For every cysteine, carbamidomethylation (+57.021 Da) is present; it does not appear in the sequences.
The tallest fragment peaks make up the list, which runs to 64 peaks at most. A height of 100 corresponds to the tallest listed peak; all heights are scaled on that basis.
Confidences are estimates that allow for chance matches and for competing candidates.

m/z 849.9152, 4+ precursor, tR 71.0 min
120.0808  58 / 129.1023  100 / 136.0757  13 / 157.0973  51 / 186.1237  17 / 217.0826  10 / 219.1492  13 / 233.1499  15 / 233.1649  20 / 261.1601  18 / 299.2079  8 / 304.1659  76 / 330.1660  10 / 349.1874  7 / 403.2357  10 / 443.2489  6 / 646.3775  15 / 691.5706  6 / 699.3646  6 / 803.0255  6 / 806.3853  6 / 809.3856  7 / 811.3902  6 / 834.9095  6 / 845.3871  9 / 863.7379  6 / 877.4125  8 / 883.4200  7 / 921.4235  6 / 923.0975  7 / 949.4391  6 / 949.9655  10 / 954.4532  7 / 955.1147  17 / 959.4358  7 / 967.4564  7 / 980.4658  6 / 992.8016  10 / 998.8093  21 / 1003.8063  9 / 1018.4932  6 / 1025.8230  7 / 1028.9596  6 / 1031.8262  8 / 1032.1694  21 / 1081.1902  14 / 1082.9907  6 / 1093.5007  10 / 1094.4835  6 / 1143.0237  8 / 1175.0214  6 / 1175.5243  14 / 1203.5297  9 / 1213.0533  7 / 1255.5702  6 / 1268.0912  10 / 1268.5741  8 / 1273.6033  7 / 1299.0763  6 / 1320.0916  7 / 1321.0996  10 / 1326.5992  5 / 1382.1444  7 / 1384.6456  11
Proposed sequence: [Carbamyl]-LFVGGIKEDTEEHHLRDYFEEYGKIDTI 90%
Elemental formula: C153H226N38O50 | Theoretical neutral mass: 3395.6310 Da | Backbone bonds with an ion: 10 of 27 | From protein: Heterogeneous nuclear ribonucleoproteins A2/B1 (HNRNPA2B1, P22626) | Species: Homo sapiens | Order taken from the database: G4-I6, D9-E12, H14-Y22, G23-D26, T27-I28
Explained peaks:
120.0808,imm F
129.1023,a_1
136.0757,imm Y
157.0973,b_1
186.1237,int(GK)
217.0826,int(DT)
233.1499,y_2
299.2079,int(GIK)
304.1659,b_2
330.1660,y_3-H2O
349.1874,int(YGK)
403.2357,b_3
443.2489,y_4-H2O
646.3775,y_6
809.3856,b_14-H2O²⁺
923.0975,y_22³⁺
949.9655,y_15²⁺
998.8093,y_25³⁺
1018.4932,y_16²⁺
1031.8262,y_26³⁺
1032.1694,y_26³⁺ 13C
1255.5702,y_20²⁺
1320.0916,y_21²⁺

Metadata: Sample from Homo sapiens. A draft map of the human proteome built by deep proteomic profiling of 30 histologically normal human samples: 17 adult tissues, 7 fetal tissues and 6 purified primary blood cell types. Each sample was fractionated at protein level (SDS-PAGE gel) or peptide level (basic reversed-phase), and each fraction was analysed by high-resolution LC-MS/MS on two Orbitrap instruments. Recorded for this sample: clinical group: histologically normal; time: adult; material: natural killer cells; extract: basic reversed-phase peptide fractionation; method: basic reversed-phase fractionation, LTQ Orbitrap Elite; fraction: 01. Peptide fragmentation: HCD.